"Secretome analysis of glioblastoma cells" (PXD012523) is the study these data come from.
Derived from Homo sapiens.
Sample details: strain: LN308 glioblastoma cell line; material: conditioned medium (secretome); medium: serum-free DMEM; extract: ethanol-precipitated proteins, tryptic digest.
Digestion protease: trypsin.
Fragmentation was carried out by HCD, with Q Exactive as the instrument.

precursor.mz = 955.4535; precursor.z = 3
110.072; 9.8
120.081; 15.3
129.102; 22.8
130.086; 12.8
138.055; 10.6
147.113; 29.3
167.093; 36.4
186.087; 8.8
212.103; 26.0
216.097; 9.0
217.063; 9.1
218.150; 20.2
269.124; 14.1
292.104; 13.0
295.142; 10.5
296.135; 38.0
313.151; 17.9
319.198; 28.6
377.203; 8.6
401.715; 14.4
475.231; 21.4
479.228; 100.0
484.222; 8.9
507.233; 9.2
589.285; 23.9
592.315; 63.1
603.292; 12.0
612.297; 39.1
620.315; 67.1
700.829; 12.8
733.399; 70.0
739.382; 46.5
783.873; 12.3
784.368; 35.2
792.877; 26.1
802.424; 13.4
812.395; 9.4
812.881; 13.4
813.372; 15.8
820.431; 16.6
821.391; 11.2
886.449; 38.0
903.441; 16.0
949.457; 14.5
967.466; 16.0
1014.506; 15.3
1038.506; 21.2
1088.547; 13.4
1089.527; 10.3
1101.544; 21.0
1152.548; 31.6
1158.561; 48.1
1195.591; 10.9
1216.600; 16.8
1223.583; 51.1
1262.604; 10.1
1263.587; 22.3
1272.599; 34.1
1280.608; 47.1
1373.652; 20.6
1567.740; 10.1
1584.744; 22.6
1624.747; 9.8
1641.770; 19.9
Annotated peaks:
110.072 imm(H)
120.081 imm(F)
129.102 y1-H2O
130.086 y1-NH3
147.113 y1
167.093 a1
186.087 internal AN
212.103 internal PN
216.097 internal NT
218.150 y2
269.124 internal GPN
295.142 internal FF
296.135 b2
313.151 internal PNT
319.198 y3
401.715 b8-H2O²⁺
475.231 b9-H2O²⁺
479.228 y4
507.233 b5
592.315 y5
603.292 b12-H2O²⁺
612.297 b12²⁺
620.315 b6
733.399 b7
739.382 y6
783.873 y14-H2O²⁺
784.368 y14-NH3²⁺
792.877 y14²⁺
802.424 b8-H2O
812.881 y15-NH3²⁺
820.431 b8
821.391 y15²⁺
886.449 y7
967.466 b9
1014.506 y8
1038.506 b10
1088.547 b11-CH4SO
1101.544 y9
1152.548 b11
1158.561 y10
1195.591 a12
1216.600 b13-CH4SO
1223.583 b12
1262.604 b13-H2O
1263.587 b13-NH3
1272.599 y11
1280.608 b13
1373.652 y12
1584.744 y14
1624.747 y15-NH3
1641.770 y15
First choice: H(+57.02)TGPGILSM(+15.99)ANAGPNTNGSQFFIC(+57.02)TAK
Estimated confidence: 65%
Alternative assignments: (+57.02)-HTGPGILSM(+15.99)ANAGPNTNGSQFFIC(+57.02)TAK (5%)
Positional isomers that this scan does not fully resolve.
Observed mass: 2863.339 Da